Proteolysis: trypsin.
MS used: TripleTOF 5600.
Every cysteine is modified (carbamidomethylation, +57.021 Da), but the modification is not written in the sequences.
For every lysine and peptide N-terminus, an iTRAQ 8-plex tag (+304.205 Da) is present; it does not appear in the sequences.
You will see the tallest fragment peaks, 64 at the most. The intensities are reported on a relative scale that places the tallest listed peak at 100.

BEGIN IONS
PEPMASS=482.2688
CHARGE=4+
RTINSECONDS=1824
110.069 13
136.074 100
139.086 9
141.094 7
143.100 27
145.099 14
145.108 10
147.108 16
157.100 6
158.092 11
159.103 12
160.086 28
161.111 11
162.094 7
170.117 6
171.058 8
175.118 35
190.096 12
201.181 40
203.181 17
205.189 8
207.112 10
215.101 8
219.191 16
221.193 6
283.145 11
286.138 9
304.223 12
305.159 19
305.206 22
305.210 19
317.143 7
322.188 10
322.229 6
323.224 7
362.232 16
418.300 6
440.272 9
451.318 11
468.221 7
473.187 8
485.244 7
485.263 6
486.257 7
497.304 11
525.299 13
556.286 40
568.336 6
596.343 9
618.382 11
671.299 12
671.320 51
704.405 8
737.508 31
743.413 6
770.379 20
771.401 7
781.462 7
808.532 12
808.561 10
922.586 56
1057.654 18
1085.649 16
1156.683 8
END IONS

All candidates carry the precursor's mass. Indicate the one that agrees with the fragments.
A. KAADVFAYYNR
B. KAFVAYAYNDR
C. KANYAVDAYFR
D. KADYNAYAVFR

Option C. Looking at matched b and y ions, we get 3 for A, 3 for B, 10 for C and 4 for D.

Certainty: 99%
Labelled peaks:
y1: 175.118
y2: 322.188
y3: 485.244
y4: 556.286
y5: 671.320
y6: 770.379
b1: 737.508
b2: 808.532
b3: 922.586
b4: 1085.649
b5: 1156.683
y1-NH3: 158.092
y2-NH3: 305.159
y3-NH3: 468.221
a4: 1057.654
int. VD: 215.101
int. AVD: 286.138
Y immonium: 136.074
cleaved tag: 305.210